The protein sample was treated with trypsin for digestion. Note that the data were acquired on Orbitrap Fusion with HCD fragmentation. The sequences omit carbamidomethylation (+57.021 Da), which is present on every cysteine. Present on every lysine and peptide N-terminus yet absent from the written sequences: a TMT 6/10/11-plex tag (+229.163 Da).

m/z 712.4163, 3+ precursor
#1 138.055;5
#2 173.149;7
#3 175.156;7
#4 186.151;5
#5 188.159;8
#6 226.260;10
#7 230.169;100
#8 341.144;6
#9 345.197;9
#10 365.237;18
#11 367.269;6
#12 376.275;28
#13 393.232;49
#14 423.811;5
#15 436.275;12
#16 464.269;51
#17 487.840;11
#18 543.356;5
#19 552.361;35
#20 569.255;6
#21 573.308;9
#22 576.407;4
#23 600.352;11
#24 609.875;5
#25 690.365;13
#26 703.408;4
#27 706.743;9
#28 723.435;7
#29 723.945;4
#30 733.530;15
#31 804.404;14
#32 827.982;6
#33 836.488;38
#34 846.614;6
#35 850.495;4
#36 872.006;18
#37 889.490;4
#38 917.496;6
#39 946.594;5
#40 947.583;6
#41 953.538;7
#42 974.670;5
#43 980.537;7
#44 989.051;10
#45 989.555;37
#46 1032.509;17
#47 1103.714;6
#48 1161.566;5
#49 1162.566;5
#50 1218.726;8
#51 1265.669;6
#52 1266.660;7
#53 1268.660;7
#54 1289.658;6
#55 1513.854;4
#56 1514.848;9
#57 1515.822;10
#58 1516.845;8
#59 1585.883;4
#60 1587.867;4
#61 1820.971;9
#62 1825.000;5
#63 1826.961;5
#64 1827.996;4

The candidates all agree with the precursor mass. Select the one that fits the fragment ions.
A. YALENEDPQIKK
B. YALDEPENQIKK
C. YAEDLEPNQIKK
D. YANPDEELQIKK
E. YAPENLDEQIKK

E

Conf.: 0.99
Matched peaks:
whole tag	230.169
b2	464.269
b1	393.232
y10++	836.488
y5++	552.361
y1	376.275
y11++	872.006
a1	365.237
b7	1032.509
y2	733.530
b5	804.404
b4	690.365
a2	436.275
y4++	487.840
precursor-NH3+++	706.743
y8++	723.435
int. PEN	341.144
int. PENLD	569.255
y5	1103.714
y2++	367.269
y3	846.614
b6	917.496
y5-H2O++	543.356
y3++	423.811
y6++	609.875
y4	974.670
b8 isotope	1162.566
b8	1161.566
a6	889.490